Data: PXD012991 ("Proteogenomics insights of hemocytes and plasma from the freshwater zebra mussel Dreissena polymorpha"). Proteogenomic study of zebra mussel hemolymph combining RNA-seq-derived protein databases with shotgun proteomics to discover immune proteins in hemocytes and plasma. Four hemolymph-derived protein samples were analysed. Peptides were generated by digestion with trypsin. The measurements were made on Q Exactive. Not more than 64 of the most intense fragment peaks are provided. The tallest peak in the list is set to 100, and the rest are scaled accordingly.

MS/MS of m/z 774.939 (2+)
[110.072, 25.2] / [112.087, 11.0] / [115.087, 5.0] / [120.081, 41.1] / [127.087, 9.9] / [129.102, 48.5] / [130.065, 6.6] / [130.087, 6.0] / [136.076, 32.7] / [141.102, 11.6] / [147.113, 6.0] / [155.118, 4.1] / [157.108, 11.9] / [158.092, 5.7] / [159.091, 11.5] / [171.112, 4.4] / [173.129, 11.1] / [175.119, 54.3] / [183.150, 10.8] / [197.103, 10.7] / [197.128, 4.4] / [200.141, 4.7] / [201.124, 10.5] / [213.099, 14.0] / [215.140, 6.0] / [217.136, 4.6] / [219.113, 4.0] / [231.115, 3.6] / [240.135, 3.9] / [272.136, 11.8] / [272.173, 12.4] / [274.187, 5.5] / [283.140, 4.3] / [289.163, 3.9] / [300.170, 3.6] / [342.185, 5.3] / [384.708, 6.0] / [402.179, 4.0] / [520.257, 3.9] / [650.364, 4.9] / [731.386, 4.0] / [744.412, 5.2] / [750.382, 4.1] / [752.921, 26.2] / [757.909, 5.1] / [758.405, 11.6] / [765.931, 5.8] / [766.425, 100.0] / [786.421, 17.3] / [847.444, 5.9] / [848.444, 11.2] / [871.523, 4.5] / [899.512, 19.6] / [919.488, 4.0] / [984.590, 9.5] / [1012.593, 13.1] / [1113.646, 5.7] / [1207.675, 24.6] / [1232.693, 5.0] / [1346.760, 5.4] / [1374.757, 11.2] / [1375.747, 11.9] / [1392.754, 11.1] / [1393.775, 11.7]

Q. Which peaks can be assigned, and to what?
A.
imm. R-NH3 112.087
imm. F 120.081
y1-H2O 157.108
y1-NH3 158.092
int TV-CO 173.129
y1 175.119
b2-NH3 197.103
int IT-H2O 197.128
int TV 201.124
int IT 215.140
y2-NH3 272.136
int GQP 283.140
y2 289.163
b3 342.185
b7-H2O++ 384.708
y4-NH3 520.257
y5 650.364
p-H2O++ 765.931
p-NH3++ 766.425
b7 786.421
b8 899.512
b9 1012.593
b10 1113.646
y10 1207.675
a12 1346.760
b12 1374.757
y12-NH3 1375.747
y12 1392.754

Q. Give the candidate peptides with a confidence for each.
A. RGQPFTVIITFNR, 0.99